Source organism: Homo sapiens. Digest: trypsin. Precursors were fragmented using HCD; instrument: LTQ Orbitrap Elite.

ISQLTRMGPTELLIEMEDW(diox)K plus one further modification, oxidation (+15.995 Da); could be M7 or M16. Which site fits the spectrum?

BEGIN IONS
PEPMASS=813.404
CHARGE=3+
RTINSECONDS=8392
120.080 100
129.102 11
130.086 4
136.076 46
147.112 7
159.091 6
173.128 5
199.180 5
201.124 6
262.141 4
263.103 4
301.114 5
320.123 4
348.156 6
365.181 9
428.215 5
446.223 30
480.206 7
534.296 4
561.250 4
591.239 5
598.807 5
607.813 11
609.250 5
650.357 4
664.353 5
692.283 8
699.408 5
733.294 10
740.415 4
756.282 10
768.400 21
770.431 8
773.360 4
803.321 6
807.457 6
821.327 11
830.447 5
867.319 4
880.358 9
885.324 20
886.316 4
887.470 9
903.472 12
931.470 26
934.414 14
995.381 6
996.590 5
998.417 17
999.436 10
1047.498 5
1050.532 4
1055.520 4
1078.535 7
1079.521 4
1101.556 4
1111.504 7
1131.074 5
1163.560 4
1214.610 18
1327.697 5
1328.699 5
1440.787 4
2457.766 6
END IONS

Result: site M16, ISQLTRMGPTELLIEM(ox)EDW(diox)K. M16 fits y6+ at 885.324, y7+ at 998.417 and b11+ at 1214.610; the alternative, M7, fails to.

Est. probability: 90%
Peak identities: 885.324 is y6+; 1214.610 is b11+; 998.417 is y7+; 934.414 is y7-CH4SO+; 129.102 is y1-H2O+; 821.327 is y6-CH4SO+; 607.813 is b11++; 756.282 is y5+; 887.470 is b8+; 365.181 is y2+; 692.283 is y5-CH4SO+; 1111.504 is y8+; 480.206 is y3+; 147.112 is y1+; 159.091 is imm W; 348.156 is y2-NH3+; 201.124 is b2+; 598.807 is b11-H2O++; 609.250 is y4+; 699.408 is b6+; 173.128 is a2+; 830.447 is b7+; 664.353 is b12++; 1328.699 is b12+ isotope; 1047.498 is y8-CH4SO+; 591.239 is y4-H2O+; 1327.697 is b12+; 1055.520 is y17++; 534.296 is b10-H2O++; 867.319 is y6-H2O+; 1440.787 is b13+; 130.086 is y1-NH3+